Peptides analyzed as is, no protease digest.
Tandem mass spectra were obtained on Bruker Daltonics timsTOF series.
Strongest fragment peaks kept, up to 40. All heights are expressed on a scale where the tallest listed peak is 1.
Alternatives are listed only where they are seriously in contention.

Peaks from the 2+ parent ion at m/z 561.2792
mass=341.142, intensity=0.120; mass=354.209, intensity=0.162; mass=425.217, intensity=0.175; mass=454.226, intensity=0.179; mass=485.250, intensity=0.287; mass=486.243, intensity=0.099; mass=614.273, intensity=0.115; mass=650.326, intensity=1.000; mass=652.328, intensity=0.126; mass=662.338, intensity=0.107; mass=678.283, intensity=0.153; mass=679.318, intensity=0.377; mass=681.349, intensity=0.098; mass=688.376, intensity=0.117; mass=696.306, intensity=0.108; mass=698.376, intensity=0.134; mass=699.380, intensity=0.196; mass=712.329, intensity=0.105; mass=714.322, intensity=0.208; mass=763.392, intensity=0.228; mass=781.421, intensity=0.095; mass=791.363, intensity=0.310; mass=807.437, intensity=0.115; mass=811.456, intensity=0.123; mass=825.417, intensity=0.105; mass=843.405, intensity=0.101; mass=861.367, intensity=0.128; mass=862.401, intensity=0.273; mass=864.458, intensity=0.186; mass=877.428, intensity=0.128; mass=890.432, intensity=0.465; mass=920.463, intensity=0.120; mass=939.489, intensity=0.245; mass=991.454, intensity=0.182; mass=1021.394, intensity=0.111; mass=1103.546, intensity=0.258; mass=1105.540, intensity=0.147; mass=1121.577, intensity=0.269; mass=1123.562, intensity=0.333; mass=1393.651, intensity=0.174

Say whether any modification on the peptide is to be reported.
No reportable modification.

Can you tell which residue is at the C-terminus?
Phenylalanine, i.e. F.

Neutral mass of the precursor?
From (m/z − 1.00728) × 2 we get 1120.544 Da.

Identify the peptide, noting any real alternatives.
QETLPQKMF - 99%

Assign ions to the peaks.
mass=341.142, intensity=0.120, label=b3-H2O; mass=354.209, intensity=0.162, label=internal PQK; mass=425.217, intensity=0.175, label=y3; mass=454.226, intensity=0.179, label=b4-H2O; mass=485.250, intensity=0.287, label=internal PQKM; mass=486.243, intensity=0.099, label=n/a; mass=614.273, intensity=0.115, label=n/a; mass=650.326, intensity=1.000, label=y5; mass=652.328, intensity=0.126, label=n/a; mass=662.338, intensity=0.107, label=n/a; mass=678.283, intensity=0.153, label=n/a; mass=679.318, intensity=0.377, label=n/a; mass=681.349, intensity=0.098, label=n/a; mass=688.376, intensity=0.117, label=n/a; mass=696.306, intensity=0.108, label=n/a; mass=698.376, intensity=0.134, label=n/a; mass=699.380, intensity=0.196, label=n/a; mass=712.329, intensity=0.105, label=n/a; mass=714.322, intensity=0.208, label=n/a; mass=763.392, intensity=0.228, label=n/a; mass=781.421, intensity=0.095, label=n/a; mass=791.363, intensity=0.310, label=n/a; mass=807.437, intensity=0.115, label=b7-H2O; mass=811.456, intensity=0.123, label=n/a; mass=825.417, intensity=0.105, label=n/a; mass=843.405, intensity=0.101, label=n/a; mass=861.367, intensity=0.128, label=n/a; mass=862.401, intensity=0.273, label=n/a; mass=864.458, intensity=0.186, label=y7; mass=877.428, intensity=0.128, label=n/a; mass=890.432, intensity=0.465, label=n/a; mass=920.463, intensity=0.120, label=n/a; mass=939.489, intensity=0.245, label=n/a; mass=991.454, intensity=0.182, label=n/a; mass=1021.394, intensity=0.111, label=n/a; mass=1103.546, intensity=0.258, label=n/a; mass=1105.540, intensity=0.147, label=n/a; mass=1121.577, intensity=0.269, label=n/a; mass=1123.562, intensity=0.333, label=n/a; mass=1393.651, intensity=0.174, label=n/a

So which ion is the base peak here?
m/z 650.326: y5, the last 5 residues (PQKMF), charge 1+.